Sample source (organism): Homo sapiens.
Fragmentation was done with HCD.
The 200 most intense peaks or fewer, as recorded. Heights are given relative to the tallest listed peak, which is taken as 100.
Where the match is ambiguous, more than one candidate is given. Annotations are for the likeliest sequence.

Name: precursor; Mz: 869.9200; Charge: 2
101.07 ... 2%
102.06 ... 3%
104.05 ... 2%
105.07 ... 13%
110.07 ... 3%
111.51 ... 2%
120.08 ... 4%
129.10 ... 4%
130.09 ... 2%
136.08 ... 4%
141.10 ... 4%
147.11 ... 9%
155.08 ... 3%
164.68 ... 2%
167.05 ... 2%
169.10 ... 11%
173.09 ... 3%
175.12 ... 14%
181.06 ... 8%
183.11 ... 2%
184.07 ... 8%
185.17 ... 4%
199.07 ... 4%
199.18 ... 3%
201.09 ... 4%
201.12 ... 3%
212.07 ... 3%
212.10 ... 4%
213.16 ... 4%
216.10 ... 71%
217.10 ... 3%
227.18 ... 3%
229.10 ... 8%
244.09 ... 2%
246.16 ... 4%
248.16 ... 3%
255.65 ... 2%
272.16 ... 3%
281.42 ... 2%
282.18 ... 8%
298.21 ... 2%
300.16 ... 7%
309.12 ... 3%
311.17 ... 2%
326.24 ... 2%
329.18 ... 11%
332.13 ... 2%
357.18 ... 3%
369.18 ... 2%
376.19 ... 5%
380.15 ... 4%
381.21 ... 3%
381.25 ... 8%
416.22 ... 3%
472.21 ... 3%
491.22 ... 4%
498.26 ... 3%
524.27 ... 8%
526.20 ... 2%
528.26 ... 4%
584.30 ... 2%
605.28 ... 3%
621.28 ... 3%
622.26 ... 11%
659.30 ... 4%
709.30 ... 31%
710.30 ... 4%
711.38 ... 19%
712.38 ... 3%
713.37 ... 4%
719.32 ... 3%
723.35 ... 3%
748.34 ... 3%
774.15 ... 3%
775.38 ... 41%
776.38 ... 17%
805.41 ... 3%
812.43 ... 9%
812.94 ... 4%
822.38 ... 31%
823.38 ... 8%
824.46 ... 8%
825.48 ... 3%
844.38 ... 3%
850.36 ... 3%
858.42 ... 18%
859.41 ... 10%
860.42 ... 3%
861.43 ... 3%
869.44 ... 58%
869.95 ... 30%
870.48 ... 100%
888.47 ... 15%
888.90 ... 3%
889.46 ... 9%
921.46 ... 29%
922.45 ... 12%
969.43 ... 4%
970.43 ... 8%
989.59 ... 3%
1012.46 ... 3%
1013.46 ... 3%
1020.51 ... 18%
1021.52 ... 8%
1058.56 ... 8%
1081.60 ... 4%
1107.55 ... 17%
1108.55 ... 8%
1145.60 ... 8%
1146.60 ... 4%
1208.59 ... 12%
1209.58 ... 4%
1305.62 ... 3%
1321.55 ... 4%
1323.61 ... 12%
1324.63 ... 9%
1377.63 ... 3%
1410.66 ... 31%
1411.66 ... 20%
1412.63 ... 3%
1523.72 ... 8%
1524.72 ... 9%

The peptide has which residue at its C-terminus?
Arginine (R).

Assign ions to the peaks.
m/z 175.12: y1
m/z 376.19: y3
m/z 491.22: y4
m/z 622.26: y5
m/z 709.30: y6
m/z 822.38: y7
m/z 921.46: y8
m/z 1020.51: y9
m/z 1107.55: y10
m/z 1208.59: y11
m/z 1323.61: y12
m/z 1410.66: y13
m/z 1523.72: y14
m/z 216.10: b2
m/z 329.18: b3
m/z 416.22: b4
m/z 719.32: b7
m/z 1305.62: y12-H2O
m/z 199.07: b2-NH3
m/z 311.17: b3-H2O
m/z 183.11: IS-H2O internal
m/z 185.17: VL-CO internal
m/z 201.12: IS internal
m/z 213.16: VL internal
m/z 101.07: imm(Q)
m/z 104.05: imm(M)
m/z 217.10: b2 13C
m/z 710.30: y6 13C
m/z 823.38: y7 13C
m/z 1021.52: y9 13C
m/z 1108.55: y10 13C
m/z 1324.63: y12 13C
m/z 1411.66: y13 13C
m/z 1524.72: y14 13C

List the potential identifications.
SQISDTSVVLSMDNSR
Chance of being right: 0.99
Other possibilities: none found

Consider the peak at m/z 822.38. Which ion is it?
For m/z 822.38, the assignment is y7: the last 7 residues (LSMDNSR), charge 1+.